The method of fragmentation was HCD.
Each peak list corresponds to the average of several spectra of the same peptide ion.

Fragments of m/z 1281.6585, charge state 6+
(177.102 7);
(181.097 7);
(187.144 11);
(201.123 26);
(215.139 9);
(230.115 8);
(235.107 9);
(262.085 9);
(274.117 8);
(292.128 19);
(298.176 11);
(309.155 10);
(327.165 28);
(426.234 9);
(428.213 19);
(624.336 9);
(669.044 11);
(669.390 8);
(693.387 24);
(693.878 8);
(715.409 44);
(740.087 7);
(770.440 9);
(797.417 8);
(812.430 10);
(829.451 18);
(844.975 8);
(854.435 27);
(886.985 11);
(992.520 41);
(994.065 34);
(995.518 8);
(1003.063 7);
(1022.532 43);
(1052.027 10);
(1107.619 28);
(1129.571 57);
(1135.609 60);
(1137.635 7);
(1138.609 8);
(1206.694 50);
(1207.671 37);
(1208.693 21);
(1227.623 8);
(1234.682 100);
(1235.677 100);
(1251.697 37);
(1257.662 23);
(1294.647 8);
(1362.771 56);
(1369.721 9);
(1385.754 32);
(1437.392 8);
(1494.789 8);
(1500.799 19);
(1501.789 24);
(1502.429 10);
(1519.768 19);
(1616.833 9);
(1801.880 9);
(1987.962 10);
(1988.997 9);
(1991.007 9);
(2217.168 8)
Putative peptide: Q[Gln->pyro-Glu]VTLRESGPALVKPTQTLTLTC[Carbamidomethyl]TFSGFSLSTAGM[Oxidation]SVGWIRQPPGKALEWLADIWWDDKKHYNPSLKDR
ID confidence: 35%
Could also be: Q[Gln->pyro-Glu]VTLRESGPALVKPTQTLTLTC[Carbamidomethyl]TFSGFSLSTAGMSVGW[Oxidation]IRQPPGKALEWLADIWWDDKKHYNPSLKDR, probability 15%; Q[Gln->pyro-Glu]VTLRESGPALVKPTQTLTLTC[Carbamidomethyl]TFSGFSLSTAGMSVGWIRQPPGKALEW[Oxidation]LADIWWDDKKHYNPSLKDR, probability 15%; Q[Gln->pyro-Glu]VTLRESGPALVKPTQTLTLTC[Carbamidomethyl]TFSGFSLSTAGMSVGWIRQPPGKALEWLADIW[Oxidation]WDDKKHYNPSLKDR, probability 10%; something else, probability 25%
These differ only in where the modification sits.
Interpreted peaks (first sequence):
ion	m/z
internal-TL-CO	187.14
internal-VT	201.12
internal-TL	215.14
internal-TQ	230.12
internal-FS	235.11
internal-TC[Carbamidomethyl]	262.09
internal-FSG-H2O	274.12
internal-FSG	292.13
internal-PSL	298.18
internal-PTQ-H2O	309.16
internal-PTQ	327.17
internal-PTQT	428.21
y(11)^2	693.39
y(11)^2 iso1	693.88
y(6)	715.41
b(21)^3	740.09
b(7)	797.42
y(7)-NH3	812.43
y(7)	829.45
b(16)^2	844.98
b(8)	854.44
b(17)-NH3^2	886.99
y(8)	992.52
b(19)-NH3^2	994.07
b(10)	1022.53
a(11)	1107.62
y(9)	1129.57
b(11)	1135.61
a(12)	1206.69
b(12)	1234.68
b(12) iso1	1235.68
y(10)	1257.66
b(13)	1362.77
y(11)	1385.75
y(12)	1500.80
y(12) iso1	1501.79
y(14)	1801.88
y(15)	1987.96
y(15) iso1	1989.00